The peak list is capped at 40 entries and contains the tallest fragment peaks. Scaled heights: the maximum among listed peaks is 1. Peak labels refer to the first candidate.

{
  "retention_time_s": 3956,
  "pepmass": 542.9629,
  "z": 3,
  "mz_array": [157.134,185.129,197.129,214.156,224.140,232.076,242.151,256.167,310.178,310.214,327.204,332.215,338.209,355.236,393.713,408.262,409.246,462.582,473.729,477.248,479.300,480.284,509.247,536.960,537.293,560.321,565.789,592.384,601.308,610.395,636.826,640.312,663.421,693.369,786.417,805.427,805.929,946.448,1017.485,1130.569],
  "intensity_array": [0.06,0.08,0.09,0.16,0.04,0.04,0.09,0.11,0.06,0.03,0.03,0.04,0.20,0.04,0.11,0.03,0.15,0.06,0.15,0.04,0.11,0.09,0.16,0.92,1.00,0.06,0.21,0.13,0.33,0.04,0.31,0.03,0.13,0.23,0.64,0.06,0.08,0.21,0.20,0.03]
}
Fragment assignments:
mz,ion
537.293,prec-18^3+ M+1
536.960,prec-18^3+
786.417,y6
601.308,y10^2+
636.826,y11^2+
693.369,y12^2+
565.789,y9^2+
946.448,y7
338.209,b3-17
1017.485,y8
509.247,y8^2+
214.156,a2
409.246,b4-17
473.729,y7^2+
663.421,b7-18
592.384,b6-18
479.300,b5-18
393.713,y6^2+
256.167,internal LAA
480.284,b5-17
242.151,b2
185.129,internal LA
157.134,internal LA-28
310.178,y2
462.582,y12^3+
560.321,y4
232.076,internal AC[+57.0215]
355.236,b3
610.395,b6
477.248,internal PEHL
224.140,b2-18
1130.569,y9
640.312,internal PEHLY
327.204,internal AALA
408.262,b4-18
Top hit: QLLAALAC[+57.0215]PEHLYK (confidence 99%)
Mods: carbamidomethylation on C8
Molecular formula: C74H119N19O20S
Matched intensity: 95%
Backbone bonds with an ion: 9 of 13
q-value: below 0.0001
Source protein: NH(3)-dependent NAD(+) synthetase (nadE, P18843)
Location: 194-207
Organism: Escherichia coli
Precursor neutral mass: 1625.867 Da

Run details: Organism of origin: Escherichia coli. Sample details: fraction: peptide SEC fraction 10. Protein digestion was performed with trypsin. Mass spectrometer Orbitrap Fusion Lumos, fragmentation HCD.